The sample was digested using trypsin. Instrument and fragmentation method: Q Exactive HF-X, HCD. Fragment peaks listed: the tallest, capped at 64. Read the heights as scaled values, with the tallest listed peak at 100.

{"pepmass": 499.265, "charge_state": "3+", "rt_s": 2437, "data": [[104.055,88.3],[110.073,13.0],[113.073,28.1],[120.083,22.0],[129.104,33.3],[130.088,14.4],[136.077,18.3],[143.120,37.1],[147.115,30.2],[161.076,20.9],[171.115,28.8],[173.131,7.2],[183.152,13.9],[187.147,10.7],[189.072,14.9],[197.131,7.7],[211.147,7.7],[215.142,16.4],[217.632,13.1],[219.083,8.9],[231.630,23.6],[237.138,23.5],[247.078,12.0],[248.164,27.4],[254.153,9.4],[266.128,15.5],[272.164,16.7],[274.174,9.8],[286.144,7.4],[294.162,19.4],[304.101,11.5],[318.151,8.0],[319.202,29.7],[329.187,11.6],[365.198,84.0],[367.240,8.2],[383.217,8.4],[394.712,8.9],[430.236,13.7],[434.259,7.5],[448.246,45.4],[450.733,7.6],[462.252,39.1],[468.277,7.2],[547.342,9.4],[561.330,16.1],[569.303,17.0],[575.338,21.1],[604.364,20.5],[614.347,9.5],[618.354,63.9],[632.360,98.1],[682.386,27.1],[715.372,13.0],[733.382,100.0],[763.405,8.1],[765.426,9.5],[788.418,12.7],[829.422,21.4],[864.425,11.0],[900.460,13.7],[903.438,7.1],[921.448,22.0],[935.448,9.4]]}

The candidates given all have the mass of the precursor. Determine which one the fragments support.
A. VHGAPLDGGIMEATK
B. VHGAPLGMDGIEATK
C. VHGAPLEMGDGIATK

Candidate B.

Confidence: 99%
Labelled peaks:
y1	147.115
y2	248.164
y3	319.202
y4	448.246
y5	561.330
y6	618.354
y7	733.382
y8	864.425
y9	921.448
b2	237.138
b3	294.162
b4	365.198
b5	462.252
b5^2+	231.630
b6	575.338
b7	632.360
b8	763.405
b10	935.448
y1-18	129.104
y1-17	130.088
y4-18	430.236
y5-18^2+	272.164
y7-18	715.372
y9-18	903.438
b7-18	614.347
a5	434.259
a6	547.342
a7	604.364
int. LG-28	143.120
int. GM-28	161.076
int. LG	171.115
int. PL-28	183.152
int. GM	189.072
int. PL	211.147
int. MD-28	219.083
int. MD	247.078
int. HGA	266.128
int. DGI	286.144
int. GMD	304.101
M immonium	104.055
H immonium	110.073